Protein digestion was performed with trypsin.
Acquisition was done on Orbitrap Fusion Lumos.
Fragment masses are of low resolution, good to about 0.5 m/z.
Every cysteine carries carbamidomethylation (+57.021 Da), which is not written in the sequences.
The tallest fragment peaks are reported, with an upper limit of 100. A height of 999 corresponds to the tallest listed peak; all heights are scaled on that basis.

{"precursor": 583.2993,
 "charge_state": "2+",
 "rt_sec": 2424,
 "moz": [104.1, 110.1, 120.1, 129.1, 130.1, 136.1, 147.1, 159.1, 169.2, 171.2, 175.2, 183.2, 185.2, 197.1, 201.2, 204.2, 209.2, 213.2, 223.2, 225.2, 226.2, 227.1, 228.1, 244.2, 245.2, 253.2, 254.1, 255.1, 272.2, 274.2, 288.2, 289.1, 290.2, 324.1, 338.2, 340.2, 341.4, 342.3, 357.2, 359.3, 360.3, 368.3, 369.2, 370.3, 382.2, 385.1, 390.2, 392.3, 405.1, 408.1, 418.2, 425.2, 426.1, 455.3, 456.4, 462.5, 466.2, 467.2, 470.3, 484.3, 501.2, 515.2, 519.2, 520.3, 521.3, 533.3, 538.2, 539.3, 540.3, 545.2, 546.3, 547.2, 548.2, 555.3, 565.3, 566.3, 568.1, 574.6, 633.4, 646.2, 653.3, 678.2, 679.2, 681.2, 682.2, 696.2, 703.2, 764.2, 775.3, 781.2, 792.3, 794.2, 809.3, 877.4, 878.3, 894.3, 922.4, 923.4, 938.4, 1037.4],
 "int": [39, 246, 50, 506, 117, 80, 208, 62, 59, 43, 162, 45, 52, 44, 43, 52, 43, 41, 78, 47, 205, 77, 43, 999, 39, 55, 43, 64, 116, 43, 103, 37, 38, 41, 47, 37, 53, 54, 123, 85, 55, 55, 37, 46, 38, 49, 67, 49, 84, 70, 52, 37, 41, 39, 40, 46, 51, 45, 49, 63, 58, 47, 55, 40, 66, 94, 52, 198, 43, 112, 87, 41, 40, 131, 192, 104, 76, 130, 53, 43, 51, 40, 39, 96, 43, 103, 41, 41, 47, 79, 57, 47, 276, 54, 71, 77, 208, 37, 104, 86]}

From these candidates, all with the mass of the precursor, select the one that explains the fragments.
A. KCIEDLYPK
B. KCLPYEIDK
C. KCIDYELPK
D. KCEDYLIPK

Choice D, KCEDYLIPK.

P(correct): 99%
Marked peaks: 129.1 y1-H2O | 136.1 Y immonium | 147.1 y1 | 226.2 y2-H2O | 244.2 y2 | 272.2 b2-NH3 | 340.2 y3-NH3 | 357.2 y3 | 390.2 a3 | 405.1 b6²⁺ | 418.2 b3 | 470.3 y4 | 515.2 b4-H2O | 533.3 b4 | 574.6 parent-H2O²⁺ | 633.4 y5 | 678.2 b5-H2O | 696.2 b5 | 792.3 b6-NH3 | 809.3 b6 | 877.4 y7 | 922.4 b7 | 923.4 b7 13C | 1037.4 y8